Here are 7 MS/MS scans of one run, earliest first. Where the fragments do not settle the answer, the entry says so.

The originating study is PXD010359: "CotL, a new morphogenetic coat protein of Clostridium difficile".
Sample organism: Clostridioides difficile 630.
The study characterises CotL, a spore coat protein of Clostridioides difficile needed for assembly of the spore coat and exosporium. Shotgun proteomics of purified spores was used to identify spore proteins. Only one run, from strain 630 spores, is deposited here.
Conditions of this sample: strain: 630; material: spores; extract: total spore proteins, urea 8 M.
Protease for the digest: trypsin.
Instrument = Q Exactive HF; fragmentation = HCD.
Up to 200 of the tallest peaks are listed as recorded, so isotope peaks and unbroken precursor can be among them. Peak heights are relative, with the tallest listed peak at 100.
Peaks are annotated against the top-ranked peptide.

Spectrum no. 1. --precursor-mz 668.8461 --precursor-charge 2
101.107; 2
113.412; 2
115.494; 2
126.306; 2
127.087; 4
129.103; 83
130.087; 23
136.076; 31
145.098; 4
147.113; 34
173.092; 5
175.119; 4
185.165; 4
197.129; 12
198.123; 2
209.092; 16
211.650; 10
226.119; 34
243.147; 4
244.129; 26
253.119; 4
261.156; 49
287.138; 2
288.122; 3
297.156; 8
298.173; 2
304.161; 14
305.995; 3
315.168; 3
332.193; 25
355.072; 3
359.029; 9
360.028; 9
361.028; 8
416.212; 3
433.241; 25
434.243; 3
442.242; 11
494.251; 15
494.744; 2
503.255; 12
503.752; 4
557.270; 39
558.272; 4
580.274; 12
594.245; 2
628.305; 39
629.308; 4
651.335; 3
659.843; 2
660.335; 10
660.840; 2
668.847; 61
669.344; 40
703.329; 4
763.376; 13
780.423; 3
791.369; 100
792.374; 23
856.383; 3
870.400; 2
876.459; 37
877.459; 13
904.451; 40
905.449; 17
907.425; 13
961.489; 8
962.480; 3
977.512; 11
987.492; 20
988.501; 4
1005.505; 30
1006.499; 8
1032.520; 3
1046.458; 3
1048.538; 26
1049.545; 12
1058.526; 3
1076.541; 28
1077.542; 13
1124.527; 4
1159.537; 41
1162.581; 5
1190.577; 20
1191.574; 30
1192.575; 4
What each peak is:
- y1 +K, 147.113
- y2 +N, 261.156
- y3 +A, 332.193
- y4 +T, 433.241
- y7 +AYI, 780.423
- b3 +[Carbamidomethyl]-RLD, 442.242
- b4 +D, 557.270
- b5 +A, 628.305
- b6 +Y, 791.369
- b7 +I, 904.451
- b8 +T, 1005.505
- b8++, 503.255
- b9 +A, 1076.541
- b10 +N, 1190.577
- y1-H2O, 129.103
- y1-NH3, 130.087
- y2-H2O, 243.147
- y2-NH3, 244.129
- y3-NH3, 315.168
- y4-NH3, 416.212
- b8-H2O, 987.492
- b8-H2O++, 494.251
- b8-NH3++, 494.744
- b9-H2O, 1058.526
- a6, 763.376
- a7, 876.459
- a8, 977.512
- a9, 1048.538
- a10, 1162.581
- p-H2O++, 659.843
- p-NH3++, 660.335
- p++, 668.847
- int. TA-CO, 145.098
- int. TA, 173.092
- int. TAN, 287.138
- K immonium, 101.107
- Y immonium, 136.076
- y4 M+1, 434.243
- b8++ M+1, 503.752
- b4 M+1, 558.272
- b5 M+1, 629.308
- p-NH3++ M+1, 660.840
- p++ M+1, 669.344
- b6 M+1, 792.374
- a7 M+1, 877.459
- b7 M+1, 905.449
- b8-H2O M+1, 988.501
- a9 M+1, 1049.545
- b9 M+1, 1077.542
Possible peptides:
#1 [Carbamidomethyl]-RLDDAYITANK 0.45
#2 RLD[Carbamidomethyl]DAYITANK 0.15
The fragments leave the site open.

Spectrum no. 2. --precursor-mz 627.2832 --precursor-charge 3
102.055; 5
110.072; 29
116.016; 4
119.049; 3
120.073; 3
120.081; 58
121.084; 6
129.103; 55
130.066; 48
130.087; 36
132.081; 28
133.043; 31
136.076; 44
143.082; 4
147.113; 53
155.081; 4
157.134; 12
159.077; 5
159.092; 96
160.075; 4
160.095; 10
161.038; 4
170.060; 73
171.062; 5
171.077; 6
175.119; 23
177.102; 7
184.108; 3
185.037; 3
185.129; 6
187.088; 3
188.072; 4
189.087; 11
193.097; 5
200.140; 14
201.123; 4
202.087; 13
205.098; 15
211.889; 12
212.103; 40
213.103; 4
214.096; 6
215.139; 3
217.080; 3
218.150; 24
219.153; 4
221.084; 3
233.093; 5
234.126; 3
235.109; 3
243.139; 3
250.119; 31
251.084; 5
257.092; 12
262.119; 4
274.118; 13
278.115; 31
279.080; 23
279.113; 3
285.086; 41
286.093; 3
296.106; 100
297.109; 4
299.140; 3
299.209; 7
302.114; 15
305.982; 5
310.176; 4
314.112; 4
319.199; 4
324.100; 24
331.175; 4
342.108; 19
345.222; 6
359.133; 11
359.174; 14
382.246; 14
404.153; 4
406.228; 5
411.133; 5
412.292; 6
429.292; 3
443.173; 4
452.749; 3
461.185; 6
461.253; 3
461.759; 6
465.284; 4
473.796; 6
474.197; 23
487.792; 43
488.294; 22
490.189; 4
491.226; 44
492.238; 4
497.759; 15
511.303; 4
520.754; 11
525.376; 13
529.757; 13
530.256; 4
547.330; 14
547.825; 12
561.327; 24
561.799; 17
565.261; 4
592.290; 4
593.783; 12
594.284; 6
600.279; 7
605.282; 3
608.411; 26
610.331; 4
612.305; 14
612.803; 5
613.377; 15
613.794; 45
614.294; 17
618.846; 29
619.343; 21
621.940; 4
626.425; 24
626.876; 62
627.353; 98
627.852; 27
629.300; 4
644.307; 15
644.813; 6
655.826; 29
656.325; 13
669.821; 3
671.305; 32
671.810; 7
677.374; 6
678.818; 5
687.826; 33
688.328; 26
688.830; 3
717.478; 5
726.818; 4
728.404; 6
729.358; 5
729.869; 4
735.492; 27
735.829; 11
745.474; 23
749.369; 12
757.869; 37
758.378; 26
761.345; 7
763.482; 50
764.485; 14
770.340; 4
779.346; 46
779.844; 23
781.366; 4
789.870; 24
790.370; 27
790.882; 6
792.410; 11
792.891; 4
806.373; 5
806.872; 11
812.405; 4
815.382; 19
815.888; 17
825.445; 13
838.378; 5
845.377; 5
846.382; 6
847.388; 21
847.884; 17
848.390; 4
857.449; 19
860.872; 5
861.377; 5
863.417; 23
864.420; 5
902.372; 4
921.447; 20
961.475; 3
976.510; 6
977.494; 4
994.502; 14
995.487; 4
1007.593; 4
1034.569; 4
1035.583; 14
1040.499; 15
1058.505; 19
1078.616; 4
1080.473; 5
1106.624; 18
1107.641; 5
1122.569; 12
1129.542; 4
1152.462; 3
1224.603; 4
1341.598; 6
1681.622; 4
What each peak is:
- y1 +R, 175.119
- y3 +GI, 345.222
- y5 +K[Carbamidomethyl]M[Oxidation], 677.374
- y6 +D, 792.410
- y7 +E, 921.447
- y8 +H, 1058.505
- y8++, 529.757
- y9 +A, 1129.542
- y10++ +G, 593.783
- y11++ +T, 644.307
- y12++ +S, 687.826
- y13++ +F, 761.345
- y14++ +G, 789.870
- y15++ +D, 847.388
- y15+++, 565.261
- b2 +WD, 302.114
- b3 +G, 359.133
- y5-CH4SO, 613.377
- y6-CH4SO, 728.404
- y7-CH4SO, 857.449
- y8-CH4SO, 994.502
- y8-H2O, 1040.499
- y8-CH4SO++, 497.759
- y8-H2O++, 520.754
- y10-CH4SO, 1122.569
- y12-CH4SO++, 655.826
- y12-H2O++, 678.818
- y13-CH4SO++, 729.358
- y14-CH4SO++, 757.869
- y14-NH3++, 781.366
- y15-CH4SO++, 815.382
- y15-H2O++, 838.378
- a2, 274.118
- E immonium, 102.055
- H immonium, 110.072
- F immonium, 120.081
- W immonium, 159.092
- F immonium M+1, 121.084
- W immonium M+1, 160.095
- y8++ M+1, 530.256
- y10++ M+1, 594.284
- y11++ M+1, 644.813
- y12-CH4SO++ M+1, 656.325
- y12++ M+1, 688.328
- y12++ M+2, 688.830
- y14++ M+1, 790.370
- y15-CH4SO++ M+1, 815.888
- y15++ M+1, 847.884
- y15++ M+2, 848.390
Possible peptides:
#1 WDGFSTGAHEDK[Carbamidomethyl]M[Oxidation]GIR 0.75

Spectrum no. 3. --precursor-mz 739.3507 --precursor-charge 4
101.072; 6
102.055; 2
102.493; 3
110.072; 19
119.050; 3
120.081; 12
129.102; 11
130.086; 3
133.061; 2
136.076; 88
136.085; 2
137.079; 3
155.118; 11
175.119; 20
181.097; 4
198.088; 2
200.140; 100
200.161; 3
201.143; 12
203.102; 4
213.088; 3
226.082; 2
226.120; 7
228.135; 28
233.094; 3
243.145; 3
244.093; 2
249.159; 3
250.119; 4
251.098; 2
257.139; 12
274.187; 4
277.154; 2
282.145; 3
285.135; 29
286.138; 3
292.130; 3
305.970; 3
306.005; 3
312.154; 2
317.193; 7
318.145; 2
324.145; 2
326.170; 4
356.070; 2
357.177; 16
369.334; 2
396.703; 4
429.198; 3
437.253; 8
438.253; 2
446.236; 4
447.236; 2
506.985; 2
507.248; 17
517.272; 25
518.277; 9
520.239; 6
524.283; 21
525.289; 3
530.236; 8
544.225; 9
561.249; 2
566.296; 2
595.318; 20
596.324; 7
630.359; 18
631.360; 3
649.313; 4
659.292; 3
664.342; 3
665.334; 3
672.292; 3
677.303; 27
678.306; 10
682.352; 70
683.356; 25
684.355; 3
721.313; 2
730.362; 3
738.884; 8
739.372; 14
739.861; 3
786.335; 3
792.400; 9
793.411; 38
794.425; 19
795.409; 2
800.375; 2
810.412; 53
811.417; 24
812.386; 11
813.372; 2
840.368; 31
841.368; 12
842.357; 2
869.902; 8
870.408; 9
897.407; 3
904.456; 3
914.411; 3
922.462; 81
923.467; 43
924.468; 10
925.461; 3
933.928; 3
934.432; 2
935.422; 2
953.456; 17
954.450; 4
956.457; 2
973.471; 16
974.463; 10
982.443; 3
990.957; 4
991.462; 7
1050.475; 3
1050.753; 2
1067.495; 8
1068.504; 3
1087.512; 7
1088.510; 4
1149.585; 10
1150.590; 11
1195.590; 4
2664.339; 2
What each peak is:
- y1 +R, 175.119
- y2 +V, 274.187
- y3 +Y, 437.253
- y4 +S, 524.283
- y5 +A, 595.318
- y6 +S, 682.352
- y7 +Q, 810.412
- y8 +Y, 973.471
- y9 +N, 1087.512
- b2 +HF, 285.135
- b5 +TSG, 530.236
- b6 +F, 677.303
- b7 +Y, 840.368
- b8 +L, 953.456
- b9 +N, 1067.495
- b10 +K, 1195.590
- b14++, 812.386
- b15++ +D, 869.902
- b16++ +Q, 933.928
- b17++ +N, 990.957
- y6-H2O, 664.342
- y7-H2O, 792.400
- y7-H2O++, 396.703
- b6-H2O, 659.292
- b9-NH3, 1050.475
- b17-NH3++, 982.443
- a2, 257.139
- a6, 649.313
- a8, 925.461
- int. LN-CO, 200.140
- int. TT, 203.102
- int. LN, 228.135
- int. NK, 243.145
- int. DQ, 244.093
- int. YL-CO, 249.159
- int. YL, 277.154
- int. YQ, 292.130
- int. PTTE, 429.198
- int. PTTED, 544.225
- Q immonium, 101.072
- E immonium, 102.055
- H immonium, 110.072
- F immonium, 120.081
- Y immonium, 136.076
- Y immonium M+1, 137.079
- int. LN-CO M+1, 201.143
- b2 M+1, 286.138
- y3 M+1, 438.253
- y4 M+1, 525.289
- y5 M+1, 596.324
- b6 M+1, 678.306
- y6 M+1, 683.356
- y6 M+2, 684.355
- y7-H2O M+1, 793.411
- y7 M+1, 811.417
- b7 M+1, 841.368
- b15++ M+1, 870.408
- b16++ M+1, 934.432
- b17++ M+1, 991.462
- b9 M+1, 1068.504
- y9 M+1, 1088.510
Possible peptides:
#1 HFTSGFYLNKPTTEDQNYQSASYVR via the M+1 peak 0.99
Chemical formula: C132H189N35O43; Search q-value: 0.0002; Protein match: Peptidase, U32 family (CD630_12280, Q18B88)

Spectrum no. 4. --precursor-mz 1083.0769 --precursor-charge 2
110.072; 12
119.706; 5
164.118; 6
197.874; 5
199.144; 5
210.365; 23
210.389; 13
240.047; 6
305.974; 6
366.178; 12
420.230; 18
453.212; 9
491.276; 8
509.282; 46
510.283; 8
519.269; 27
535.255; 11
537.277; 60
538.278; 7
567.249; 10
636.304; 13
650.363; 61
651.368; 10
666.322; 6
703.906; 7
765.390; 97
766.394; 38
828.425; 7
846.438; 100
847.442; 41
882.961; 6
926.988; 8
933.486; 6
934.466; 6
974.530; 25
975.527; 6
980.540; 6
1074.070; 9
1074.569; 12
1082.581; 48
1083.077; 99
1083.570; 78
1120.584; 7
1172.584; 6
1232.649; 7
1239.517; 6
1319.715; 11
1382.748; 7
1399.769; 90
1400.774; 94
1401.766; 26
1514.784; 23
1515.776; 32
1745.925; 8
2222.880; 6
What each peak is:
- y3 +C[Carbamidomethyl]LK, 420.230
- y4 +D, 535.255
- y5 +T, 636.304
- y7 +PL, 846.438
- y8 +K, 974.530
- y13, 1399.769
- y14 +D, 1514.784
- y16++ +HI, 882.961
- b2 +VV, 199.144
- b5 +NSH, 537.277
- b6 +I, 650.363
- b7 +D, 765.390
- b9 +PA, 933.486
- y7-H2O, 828.425
- y13-NH3, 1382.748
- b5-H2O, 519.269
- b12-H2O, 1172.584
- a5, 509.282
- p-NH3++, 1074.070
- p++, 1082.581
- int. HID, 366.178
- int. SHID, 453.212
- H immonium, 110.072
- a5 M+1, 510.283
- b5 M+1, 538.278
- b6 M+1, 651.368
- b7 M+1, 766.394
- y7 M+1, 847.442
- y8 M+1, 975.527
- p-NH3++ M+1, 1074.569
- p++ M+1, 1083.077
- p++ M+2, 1083.570
- y13 M+1, 1400.774
- y13 M+2, 1401.766
- y14 M+1, 1515.776
Possible peptides:
#1 VVNSHIDPAGTVKPLTDC[Carbamidomethyl]LK via the M+1 peak 0.99
Chemical formula: C94H158N26O30S; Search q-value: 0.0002; Protein match: Carbon monoxide dehydrogenase (cooS1, Q189R4)

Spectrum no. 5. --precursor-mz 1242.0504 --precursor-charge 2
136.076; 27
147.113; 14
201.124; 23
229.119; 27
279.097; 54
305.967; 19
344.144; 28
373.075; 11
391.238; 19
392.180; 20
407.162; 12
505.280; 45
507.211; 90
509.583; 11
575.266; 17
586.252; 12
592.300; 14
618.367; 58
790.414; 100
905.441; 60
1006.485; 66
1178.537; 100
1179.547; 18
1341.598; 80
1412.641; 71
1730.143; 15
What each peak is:
- y1 +K, 147.113
- y3 +ML, 391.238
- y4 +N, 505.280
- y5 +I, 618.367
- y7 +GD, 790.414
- y8 +N[Deamidated], 905.441
- y9 +T, 1006.485
- y11 +GD, 1178.537
- y12 +Y, 1341.598
- y13 +A, 1412.641
- b2 +YD, 279.097
- b3 +L, 392.180
- b4 +D, 507.211
- int. LS, 201.124
- int. DL, 229.119
- int. DLD, 344.144
- Y immonium, 136.076
- y11 M+1, 1179.547
Possible peptides:
#1 YDLDLSNSYAYGDTN[Deamidated]GDINMLK 0.99
Chemical formula: C107H159N25O41S; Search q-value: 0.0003; Protein match: phosphoserine phosphatase (CD630_03090, Q18D48)

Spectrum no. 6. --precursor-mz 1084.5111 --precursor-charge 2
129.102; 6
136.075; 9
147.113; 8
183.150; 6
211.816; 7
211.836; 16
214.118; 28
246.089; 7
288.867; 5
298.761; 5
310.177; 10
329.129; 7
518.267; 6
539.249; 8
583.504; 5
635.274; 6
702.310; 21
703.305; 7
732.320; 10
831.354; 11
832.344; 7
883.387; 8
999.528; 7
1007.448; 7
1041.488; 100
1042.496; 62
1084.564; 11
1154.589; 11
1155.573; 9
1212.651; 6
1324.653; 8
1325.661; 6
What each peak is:
- y1 +K, 147.113
- y2 +Y, 310.177
- y4 +ND, 539.249
- y5 +Y, 702.310
- y6 +E, 831.354
- y8 +PI, 1041.488
- y9 +I, 1154.589
- b2 +VN, 214.118
- y1-H2O, 129.102
- int. NM, 246.089
- int. PIEYND, 732.320
- Y immonium, 136.075
- y8 M+1, 1042.496
Possible peptides:
#1 VNMTYSM[Oxidation]GLIPIEYNDYK via the M+1 peak 0.70
#2 VNM[Oxidation]TYSMGLIPIEYNDYK via the M+1 peak 0.30
The fragments leave the site open.
Protein match: Elongation factor G (EF-G) (fusA1, Q18CA6)

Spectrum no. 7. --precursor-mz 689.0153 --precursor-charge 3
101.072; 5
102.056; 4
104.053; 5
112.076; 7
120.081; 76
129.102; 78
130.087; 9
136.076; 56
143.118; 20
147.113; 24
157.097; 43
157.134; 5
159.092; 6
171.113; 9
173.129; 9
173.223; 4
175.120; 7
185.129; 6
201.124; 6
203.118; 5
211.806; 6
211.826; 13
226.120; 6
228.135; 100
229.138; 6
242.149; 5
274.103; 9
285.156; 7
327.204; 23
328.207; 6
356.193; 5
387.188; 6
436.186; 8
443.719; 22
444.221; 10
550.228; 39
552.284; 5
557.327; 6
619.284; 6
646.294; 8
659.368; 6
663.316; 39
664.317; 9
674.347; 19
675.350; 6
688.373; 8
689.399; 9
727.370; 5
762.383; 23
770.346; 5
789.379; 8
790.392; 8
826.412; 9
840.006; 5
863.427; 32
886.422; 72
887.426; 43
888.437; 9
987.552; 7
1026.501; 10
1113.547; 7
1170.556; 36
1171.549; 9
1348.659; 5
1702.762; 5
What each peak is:
- y1 +K, 147.113
- y3 +C[Carbamidomethyl]E, 436.186
- y4 +N, 550.228
- y5 +L, 663.316
- y6 +V, 762.383
- y7 +T, 863.427
- y8 +Y, 1026.501
- y9 +S, 1113.547
- y10 +G, 1170.556
- b1 +[Carbamyl]-I, 157.097
- b2 +A, 228.135
- b3 +V, 327.204
- y1-NH3, 130.087
- y5-NH3, 646.294
- a1, 129.102
- int. AV-CO, 143.118
- int. AV, 171.113
- int. TV-CO, 173.129
- int. TV, 201.124
- int. VQG, 285.156
- int. AVQG, 356.193
- Q immonium, 101.072
- E immonium, 102.056
- Y immonium, 136.076
- b2 M+1, 229.138
- b3 M+1, 328.207
- y5 M+1, 664.317
- y10 M+1, 1171.549
Possible peptides:
#1 [Carbamyl]-IAVQGIGNVGSYTVLNC[Carbamidomethyl]EK 0.85
Chemical formula: C88H145N25O30S; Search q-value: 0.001